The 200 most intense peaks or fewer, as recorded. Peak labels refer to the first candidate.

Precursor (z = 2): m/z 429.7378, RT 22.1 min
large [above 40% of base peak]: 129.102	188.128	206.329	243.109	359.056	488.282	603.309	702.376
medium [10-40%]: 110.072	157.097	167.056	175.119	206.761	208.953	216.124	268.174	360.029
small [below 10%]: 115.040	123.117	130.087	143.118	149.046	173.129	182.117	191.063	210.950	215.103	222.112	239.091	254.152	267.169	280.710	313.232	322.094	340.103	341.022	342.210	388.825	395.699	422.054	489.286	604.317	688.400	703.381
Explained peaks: y1 (175.12); y4 (488.28); y5 (603.31); y6 (702.38); b2 (157.10); y3-NH3 (342.21); a2 (129.10); y4 iso1 (489.29); y5 iso1 (604.32); y6 iso1 (703.38)
Peptide call: GVVDEAIR
How sure: 0.98
Mods: none
Matched intensity: 33%
Cleavages seen: 4 of 7
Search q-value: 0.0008

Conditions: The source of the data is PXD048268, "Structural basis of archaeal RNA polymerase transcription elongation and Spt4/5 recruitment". The sample comes from Pyrococcus furiosus. Digestion protease: trypsin. Source instrument: Q Exactive HF.